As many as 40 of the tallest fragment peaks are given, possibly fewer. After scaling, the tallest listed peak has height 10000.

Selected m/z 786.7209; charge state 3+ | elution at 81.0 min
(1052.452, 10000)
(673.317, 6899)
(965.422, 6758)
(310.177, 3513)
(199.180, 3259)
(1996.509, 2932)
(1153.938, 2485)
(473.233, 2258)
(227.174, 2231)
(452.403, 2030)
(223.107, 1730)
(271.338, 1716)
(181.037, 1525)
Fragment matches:
310.177 → y2
473.233 → y3
673.317 → y5
965.422 → y7
1052.452 → y8
227.174 → b2
199.180 → a2
Possible peptides: {"ILSLFYNVNEISYEAEYYK": "90%"}
Modified residues: none; Chemical formula: C112H160N22O34; Calculated mass: 2357.1467 Da; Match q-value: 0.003; Organism: Bombyx mori

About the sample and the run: Organism(s): Bombyx mori. Experimental condition: material: ancient cocoon; setting: archaeological, Bronze Age (about 2000 BCE). Digestion: trypsin. Acquired on Q Exactive with HCD.